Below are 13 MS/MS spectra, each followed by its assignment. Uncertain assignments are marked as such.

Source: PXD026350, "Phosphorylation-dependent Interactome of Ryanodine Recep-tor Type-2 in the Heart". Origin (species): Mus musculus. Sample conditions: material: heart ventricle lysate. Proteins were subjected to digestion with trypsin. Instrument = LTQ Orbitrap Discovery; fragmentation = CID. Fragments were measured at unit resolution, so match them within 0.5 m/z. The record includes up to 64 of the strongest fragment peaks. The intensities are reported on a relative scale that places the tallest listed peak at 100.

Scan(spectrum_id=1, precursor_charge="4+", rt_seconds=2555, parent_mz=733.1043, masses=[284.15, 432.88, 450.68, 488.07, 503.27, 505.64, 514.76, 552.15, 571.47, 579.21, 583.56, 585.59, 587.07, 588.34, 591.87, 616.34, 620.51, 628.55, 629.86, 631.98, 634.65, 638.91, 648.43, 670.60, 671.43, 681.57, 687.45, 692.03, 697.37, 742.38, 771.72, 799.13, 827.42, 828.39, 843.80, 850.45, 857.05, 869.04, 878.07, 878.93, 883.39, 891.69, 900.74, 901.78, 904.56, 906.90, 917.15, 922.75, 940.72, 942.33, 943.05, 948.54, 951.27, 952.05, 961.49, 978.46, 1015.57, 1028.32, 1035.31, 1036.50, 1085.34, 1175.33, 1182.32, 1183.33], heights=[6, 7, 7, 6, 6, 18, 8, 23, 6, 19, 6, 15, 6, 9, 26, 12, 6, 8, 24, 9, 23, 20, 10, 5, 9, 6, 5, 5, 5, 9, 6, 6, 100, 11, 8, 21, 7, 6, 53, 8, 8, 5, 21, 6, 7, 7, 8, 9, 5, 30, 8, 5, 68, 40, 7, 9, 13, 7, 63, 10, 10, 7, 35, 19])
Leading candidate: KYESAYGTQFTPC(cam)QLLLDH(cam)ANNSSK
Match confidence: 0.30
Runners-up: KYESAYGTQFTPC(cam)QLLLD(cam)HANNSSK, probability 0.05
Explained peaks (first sequence): 450.68 = b8(2+), 514.76 = b9(2+), 552.15 = y14(3+), 579.21 = b5, 588.34 = b10(2+), 634.65 = y16(3+) or y11(2+), 638.91 = b11(2+), 687.45 = b12(2+), 742.38 = b6, 827.42 = y14(2+), 878.07 = y15(2+), 883.39 = b8-NH3, 951.27 = y16(2+), 1015.57 = y17(2+), 1028.32 = b9, 1182.32 = b20-H2O(2+)

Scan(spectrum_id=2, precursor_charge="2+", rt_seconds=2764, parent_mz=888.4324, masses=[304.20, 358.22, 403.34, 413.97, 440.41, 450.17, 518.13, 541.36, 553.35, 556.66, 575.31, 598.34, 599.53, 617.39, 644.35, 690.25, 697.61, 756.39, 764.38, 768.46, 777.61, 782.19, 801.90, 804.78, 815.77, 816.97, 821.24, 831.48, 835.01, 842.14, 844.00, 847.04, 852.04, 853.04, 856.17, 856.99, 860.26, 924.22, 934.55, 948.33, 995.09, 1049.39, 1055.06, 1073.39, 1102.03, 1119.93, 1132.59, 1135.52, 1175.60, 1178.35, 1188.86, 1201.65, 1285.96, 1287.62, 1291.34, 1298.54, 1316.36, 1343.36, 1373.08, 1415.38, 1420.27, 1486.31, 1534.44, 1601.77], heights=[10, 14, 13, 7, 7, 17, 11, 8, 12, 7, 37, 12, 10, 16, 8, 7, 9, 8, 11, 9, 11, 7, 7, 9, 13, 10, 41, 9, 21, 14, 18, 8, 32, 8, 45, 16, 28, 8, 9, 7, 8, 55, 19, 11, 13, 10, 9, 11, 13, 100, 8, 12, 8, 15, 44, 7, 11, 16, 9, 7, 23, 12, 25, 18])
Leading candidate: LQNEIEDLM(ox)VD(cam)VER
Match confidence: 0.45
Runners-up: LQNEIEDLM(ox)VDVE(cam)R, probability 0.25
Explained peaks (first sequence): 304.20 = y2, 575.31 = y4, 598.34 = b5, 821.24 = y6, 842.14 = b7, 1049.39 = y8, 1178.35 = y9, 1201.65 = b10, 1291.34 = y10, 1420.27 = y11, 1534.44 = y12, 1601.77 = b13

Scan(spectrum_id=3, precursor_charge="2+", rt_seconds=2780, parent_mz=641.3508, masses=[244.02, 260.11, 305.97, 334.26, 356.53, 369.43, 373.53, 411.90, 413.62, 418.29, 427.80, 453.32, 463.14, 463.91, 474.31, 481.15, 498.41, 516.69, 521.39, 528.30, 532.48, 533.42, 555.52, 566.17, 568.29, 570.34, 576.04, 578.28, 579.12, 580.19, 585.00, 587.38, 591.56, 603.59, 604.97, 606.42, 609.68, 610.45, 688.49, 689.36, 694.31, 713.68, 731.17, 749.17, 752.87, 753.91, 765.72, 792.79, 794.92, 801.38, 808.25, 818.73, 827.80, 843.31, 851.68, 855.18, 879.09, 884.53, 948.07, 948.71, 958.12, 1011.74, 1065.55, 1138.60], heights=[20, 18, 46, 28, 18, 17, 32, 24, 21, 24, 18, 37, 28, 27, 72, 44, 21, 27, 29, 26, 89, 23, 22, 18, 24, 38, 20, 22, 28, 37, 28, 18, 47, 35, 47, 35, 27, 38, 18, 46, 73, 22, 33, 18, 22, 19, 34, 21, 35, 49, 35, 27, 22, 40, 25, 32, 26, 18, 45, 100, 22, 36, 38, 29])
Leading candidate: (cam)-YIFVEVTPTR
Match confidence: 0.40
Explained peaks: 305.97 = a2, 334.26 = b2, 453.32 = a3, 463.14 = b3-H2O, 474.31 = y4, 481.15 = b3, 580.19 = b4, 801.38 = y7, 808.25 = b6, 948.71 = y8

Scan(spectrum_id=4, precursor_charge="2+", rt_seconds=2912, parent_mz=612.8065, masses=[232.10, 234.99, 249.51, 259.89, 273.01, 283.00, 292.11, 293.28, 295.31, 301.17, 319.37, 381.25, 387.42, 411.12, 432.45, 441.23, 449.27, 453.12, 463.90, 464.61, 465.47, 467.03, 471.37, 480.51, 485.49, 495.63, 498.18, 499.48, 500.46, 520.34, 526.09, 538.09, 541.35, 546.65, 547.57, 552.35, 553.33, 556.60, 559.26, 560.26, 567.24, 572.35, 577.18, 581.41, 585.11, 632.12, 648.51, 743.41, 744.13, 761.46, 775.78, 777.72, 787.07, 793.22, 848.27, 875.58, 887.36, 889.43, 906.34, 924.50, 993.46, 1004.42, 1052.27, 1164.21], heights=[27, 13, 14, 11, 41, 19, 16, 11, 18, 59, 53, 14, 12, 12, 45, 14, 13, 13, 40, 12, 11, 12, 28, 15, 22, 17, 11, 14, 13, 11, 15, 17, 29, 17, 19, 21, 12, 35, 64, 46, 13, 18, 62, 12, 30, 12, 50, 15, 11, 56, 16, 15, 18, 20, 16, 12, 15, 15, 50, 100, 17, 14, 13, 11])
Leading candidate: (cam)-GWYLTDLSGR
Match confidence: 0.70
Explained peaks: 232.10 = y2, 273.01 = a2, 283.00 = b2-H2O, 301.17 = b2, 319.37 = y3, 381.25 = y7(2+), 432.45 = y4, 559.26 = b4-H2O, 577.18 = b4, 648.51 = y6, 743.41 = y7-H2O, 761.46 = y7, 793.22 = b6, 906.34 = b7, 924.50 = y8, 993.46 = b8

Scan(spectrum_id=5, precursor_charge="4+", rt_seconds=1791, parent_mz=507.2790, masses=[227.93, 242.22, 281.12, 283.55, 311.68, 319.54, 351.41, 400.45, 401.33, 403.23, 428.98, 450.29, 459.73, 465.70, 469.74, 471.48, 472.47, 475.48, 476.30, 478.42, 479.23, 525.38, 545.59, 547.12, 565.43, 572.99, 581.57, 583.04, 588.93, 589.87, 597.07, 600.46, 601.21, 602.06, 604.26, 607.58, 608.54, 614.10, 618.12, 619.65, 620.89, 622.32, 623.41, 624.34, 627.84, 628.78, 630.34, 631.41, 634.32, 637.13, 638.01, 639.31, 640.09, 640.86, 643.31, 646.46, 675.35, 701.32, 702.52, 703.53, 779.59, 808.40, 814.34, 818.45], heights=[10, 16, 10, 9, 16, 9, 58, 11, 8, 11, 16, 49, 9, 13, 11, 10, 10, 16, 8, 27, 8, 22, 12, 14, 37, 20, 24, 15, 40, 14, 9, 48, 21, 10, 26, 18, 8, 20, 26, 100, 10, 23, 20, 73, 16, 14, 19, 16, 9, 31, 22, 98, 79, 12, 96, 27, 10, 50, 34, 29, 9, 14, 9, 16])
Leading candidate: VALKGNIETNHNLPPSH(cam)K
Match confidence: 0.40
Runners-up: (cam)-VALKGNIETNHNLPPSHK, probability 0.20
Explained peaks (first sequence): 525.38 = y4, 565.43 = b6-H2O, 601.21 = y10(2+), 619.65 = y16(3+), 622.32 = y5, 643.31 = y17(3+), 646.46 = b12(2+), 779.59 = y13(2+), 808.40 = y14(2+) or b8-NH3

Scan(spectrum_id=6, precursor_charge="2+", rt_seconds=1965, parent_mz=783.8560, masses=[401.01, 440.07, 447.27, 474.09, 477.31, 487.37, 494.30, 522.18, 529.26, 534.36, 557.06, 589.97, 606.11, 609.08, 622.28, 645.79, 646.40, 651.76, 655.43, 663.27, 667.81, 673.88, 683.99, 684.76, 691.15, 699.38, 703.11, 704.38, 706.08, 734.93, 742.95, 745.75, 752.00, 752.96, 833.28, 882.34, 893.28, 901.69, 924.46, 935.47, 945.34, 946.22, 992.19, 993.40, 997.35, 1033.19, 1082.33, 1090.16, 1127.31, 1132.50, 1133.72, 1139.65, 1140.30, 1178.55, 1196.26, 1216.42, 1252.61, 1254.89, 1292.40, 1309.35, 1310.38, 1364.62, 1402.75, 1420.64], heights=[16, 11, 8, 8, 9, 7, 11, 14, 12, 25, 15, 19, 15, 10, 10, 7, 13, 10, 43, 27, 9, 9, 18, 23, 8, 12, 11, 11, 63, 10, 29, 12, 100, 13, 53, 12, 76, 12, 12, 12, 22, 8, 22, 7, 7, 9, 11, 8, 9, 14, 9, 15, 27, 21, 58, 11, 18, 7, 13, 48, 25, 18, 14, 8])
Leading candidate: AEGLGM(ox)VTEEGSGE(cam)K
Match confidence: 0.60
Runners-up: AEGLGM(ox)VTEE(cam)GSGEK, probability 0.05
Explained peaks (first sequence): 447.27 = y8(2+), 477.31 = y4, 534.36 = y5, 557.06 = b6-H2O, 655.43 = y12(2+), 663.27 = y6, 683.99 = y13(2+), 893.28 = y8, 992.19 = y9, 1033.19 = b10, 1196.26 = y11, 1216.42 = b13-H2O, 1292.40 = y12-NH3, 1309.35 = y12, 1310.38 = y12 iso1, 1420.64 = b14

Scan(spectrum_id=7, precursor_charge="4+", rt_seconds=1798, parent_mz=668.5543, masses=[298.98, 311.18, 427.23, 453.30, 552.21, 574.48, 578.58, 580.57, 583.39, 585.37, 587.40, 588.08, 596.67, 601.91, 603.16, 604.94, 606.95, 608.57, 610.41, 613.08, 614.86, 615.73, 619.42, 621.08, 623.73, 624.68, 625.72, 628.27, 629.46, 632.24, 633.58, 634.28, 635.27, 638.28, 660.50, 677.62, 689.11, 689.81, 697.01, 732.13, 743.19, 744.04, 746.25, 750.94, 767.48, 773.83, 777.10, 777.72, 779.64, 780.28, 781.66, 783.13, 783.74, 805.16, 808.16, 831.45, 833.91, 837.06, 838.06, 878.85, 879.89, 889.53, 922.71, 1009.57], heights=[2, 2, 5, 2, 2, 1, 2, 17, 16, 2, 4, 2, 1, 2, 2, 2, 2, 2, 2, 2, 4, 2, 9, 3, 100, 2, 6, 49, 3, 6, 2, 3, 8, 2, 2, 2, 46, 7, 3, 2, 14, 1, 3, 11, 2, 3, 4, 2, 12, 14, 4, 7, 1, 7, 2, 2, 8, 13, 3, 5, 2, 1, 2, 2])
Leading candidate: no confident match

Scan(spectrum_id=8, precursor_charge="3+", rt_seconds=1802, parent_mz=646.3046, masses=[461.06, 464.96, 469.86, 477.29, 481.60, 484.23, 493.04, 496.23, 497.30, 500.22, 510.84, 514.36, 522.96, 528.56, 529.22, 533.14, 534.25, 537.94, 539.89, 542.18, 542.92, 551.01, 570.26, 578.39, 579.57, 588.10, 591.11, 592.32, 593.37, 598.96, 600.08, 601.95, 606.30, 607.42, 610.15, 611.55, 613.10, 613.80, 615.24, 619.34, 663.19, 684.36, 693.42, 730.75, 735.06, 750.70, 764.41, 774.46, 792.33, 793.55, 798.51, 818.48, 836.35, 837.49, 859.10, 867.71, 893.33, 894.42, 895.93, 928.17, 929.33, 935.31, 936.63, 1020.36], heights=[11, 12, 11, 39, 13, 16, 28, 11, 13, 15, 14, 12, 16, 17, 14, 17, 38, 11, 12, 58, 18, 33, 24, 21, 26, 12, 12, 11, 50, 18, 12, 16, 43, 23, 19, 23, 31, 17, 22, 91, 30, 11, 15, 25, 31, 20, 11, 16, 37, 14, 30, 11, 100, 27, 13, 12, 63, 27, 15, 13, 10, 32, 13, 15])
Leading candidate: (cam)-QNKAEGLGM(ox)VTEEGSGEK
Match confidence: 0.50
Runners-up: QNKAE(cam)GLGM(ox)VTEEGSGEK, probability 0.10; QNK(cam)AEGLGM(ox)VTEEGSGEK, probability 0.05
Explained peaks (first sequence): 477.29 = y5, 542.18 = y10(2+) or b10-H2O(2+), 570.26 = y11(2+), 601.95 = b11(2+), 606.30 = y6, 730.75 = b13(2+), 735.06 = y7, 798.51 = b7, 836.35 = y8, 837.49 = y8 iso1, 895.93 = b17(2+), 935.31 = y9

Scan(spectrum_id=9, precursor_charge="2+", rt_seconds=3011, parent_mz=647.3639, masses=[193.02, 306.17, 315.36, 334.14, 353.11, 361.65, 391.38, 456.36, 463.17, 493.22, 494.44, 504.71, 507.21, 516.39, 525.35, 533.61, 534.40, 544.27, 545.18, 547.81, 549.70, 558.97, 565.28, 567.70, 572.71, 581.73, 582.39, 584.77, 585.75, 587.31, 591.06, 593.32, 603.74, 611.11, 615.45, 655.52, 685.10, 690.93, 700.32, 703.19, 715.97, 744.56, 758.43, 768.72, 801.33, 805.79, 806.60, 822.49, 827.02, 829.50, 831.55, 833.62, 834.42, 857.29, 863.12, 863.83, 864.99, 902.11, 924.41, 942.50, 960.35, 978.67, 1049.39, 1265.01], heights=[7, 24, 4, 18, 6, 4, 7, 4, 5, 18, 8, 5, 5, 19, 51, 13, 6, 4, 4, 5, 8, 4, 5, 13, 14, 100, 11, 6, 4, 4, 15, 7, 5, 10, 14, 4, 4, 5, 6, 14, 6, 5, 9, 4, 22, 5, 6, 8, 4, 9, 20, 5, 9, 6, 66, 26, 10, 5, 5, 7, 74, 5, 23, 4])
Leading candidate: (cam)-YLEKPITM(ox)LL
Match confidence: 0.65
Explained peaks: 193.02 = a1, 306.17 = a2, 334.14 = b2, 463.17 = b3, 493.22 = y4, 525.35 = b8(2+), 581.73 = b9(2+), 591.06 = b4, 703.19 = y6, 801.33 = b6, 831.55 = y7, 942.50 = y8-H2O, 960.35 = y8, 1049.39 = b8

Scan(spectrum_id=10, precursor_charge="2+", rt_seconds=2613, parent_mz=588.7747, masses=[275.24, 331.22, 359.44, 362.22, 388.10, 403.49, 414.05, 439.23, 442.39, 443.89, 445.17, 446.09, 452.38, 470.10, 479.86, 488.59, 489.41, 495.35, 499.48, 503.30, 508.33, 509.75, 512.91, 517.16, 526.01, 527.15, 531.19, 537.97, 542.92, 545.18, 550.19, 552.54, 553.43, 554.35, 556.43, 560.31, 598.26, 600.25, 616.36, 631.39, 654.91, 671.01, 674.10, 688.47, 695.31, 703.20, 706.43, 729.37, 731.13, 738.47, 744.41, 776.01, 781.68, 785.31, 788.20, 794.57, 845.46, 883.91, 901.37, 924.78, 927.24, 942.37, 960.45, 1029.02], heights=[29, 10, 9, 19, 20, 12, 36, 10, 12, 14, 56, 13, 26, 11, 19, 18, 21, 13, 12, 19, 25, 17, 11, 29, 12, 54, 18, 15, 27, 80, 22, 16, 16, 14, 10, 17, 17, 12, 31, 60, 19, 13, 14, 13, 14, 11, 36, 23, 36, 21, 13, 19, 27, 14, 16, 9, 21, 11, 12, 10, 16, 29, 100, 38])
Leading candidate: SQNDDREVGR at M+1
Match confidence: 0.80
Explained peaks: 331.22 = y3, 445.17 = b4, 446.09 = b4 iso1, 545.18 = y9(2+), 616.36 = y5, 960.45 = y8

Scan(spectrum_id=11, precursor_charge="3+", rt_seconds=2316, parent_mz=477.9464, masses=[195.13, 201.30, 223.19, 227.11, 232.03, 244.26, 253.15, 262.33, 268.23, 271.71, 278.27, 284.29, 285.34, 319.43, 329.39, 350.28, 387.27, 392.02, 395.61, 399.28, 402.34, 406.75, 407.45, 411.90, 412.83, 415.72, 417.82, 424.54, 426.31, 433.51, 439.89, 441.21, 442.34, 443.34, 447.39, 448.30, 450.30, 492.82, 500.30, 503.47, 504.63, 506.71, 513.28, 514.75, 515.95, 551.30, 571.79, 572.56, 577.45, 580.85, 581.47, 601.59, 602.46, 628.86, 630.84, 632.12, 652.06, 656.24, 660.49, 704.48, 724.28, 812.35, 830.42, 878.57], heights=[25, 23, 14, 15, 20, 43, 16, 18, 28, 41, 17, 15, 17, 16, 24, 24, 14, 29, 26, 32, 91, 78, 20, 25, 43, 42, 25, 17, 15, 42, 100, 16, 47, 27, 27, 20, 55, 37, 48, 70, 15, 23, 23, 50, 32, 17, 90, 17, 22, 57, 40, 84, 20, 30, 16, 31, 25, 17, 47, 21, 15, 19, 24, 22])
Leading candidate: (cam)-TLLKDTTVTGLGR
Match confidence: 0.65
Explained peaks: 244.26 = a2, 402.34 = y4, 415.72 = b7(2+), 503.47 = y5, 504.63 = y5 iso1, 513.28 = b4, 580.85 = y11(2+), 830.42 = b7

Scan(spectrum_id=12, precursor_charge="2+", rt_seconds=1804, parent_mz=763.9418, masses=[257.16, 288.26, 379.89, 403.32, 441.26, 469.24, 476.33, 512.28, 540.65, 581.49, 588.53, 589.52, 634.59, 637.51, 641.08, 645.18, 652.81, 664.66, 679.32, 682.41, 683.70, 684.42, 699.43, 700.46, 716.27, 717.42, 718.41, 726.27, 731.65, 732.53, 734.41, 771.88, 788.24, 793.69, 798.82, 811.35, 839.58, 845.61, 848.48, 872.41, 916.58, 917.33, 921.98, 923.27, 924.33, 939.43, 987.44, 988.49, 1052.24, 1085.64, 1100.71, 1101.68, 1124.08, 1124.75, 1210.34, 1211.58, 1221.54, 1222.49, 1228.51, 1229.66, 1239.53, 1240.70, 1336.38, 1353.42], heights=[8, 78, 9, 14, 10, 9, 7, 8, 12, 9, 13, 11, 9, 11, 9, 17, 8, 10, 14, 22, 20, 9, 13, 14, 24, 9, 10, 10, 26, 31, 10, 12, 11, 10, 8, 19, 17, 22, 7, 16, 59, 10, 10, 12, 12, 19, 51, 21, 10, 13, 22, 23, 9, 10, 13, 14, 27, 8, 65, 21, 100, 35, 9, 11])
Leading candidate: (cam)-LKQLAAEQGKDIR
Match confidence: 0.90
Modifications: carbamidomethylation on the N-terminus; Bonds covered: 9 of 12; Stretches of unproven order: L1-K2, G9-K10, I12-R13
Explained peaks: 288.26 = y2, 403.32 = y3, 512.28 = a4, 588.53 = y5, 682.41 = b6, 716.27 = y6, 717.42 = y6 iso1, 811.35 = b7, 845.61 = y7, 916.58 = y8, 939.43 = b8, 987.44 = y9, 988.49 = y9 iso1, 1100.71 = y10, 1124.75 = b10, 1211.58 = y11-NH3 or a11, 1221.54 = b11-H2O, 1222.49 = b11-H2O iso1, 1228.51 = y11, 1229.66 = y11 iso1, 1239.53 = b11, 1240.70 = b11 iso1

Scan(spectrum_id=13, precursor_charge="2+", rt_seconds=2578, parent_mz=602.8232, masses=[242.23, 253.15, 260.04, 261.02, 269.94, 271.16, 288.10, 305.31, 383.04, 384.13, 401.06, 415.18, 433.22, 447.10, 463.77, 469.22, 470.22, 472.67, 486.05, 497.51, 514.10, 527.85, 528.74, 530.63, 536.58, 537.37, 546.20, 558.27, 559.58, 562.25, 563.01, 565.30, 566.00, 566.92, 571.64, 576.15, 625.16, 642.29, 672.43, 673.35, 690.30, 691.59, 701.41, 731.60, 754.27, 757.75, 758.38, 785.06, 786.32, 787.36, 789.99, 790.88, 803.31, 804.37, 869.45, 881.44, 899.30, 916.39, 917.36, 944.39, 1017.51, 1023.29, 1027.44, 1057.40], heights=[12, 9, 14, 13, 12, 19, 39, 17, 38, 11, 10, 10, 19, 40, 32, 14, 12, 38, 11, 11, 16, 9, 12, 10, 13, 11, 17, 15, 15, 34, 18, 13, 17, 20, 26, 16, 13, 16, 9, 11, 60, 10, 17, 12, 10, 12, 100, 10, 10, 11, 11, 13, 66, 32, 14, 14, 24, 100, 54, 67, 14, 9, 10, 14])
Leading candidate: IFE(cam)GANDILR
Match confidence: 0.75
Explained peaks: 271.16 = y2-NH3, 288.10 = y2, 447.10 = b3, 472.67 = y8(2+), 546.20 = y9(2+), 701.41 = y6, 758.38 = y7, 786.32 = b7-H2O, 899.30 = b8-H2O, 944.39 = y8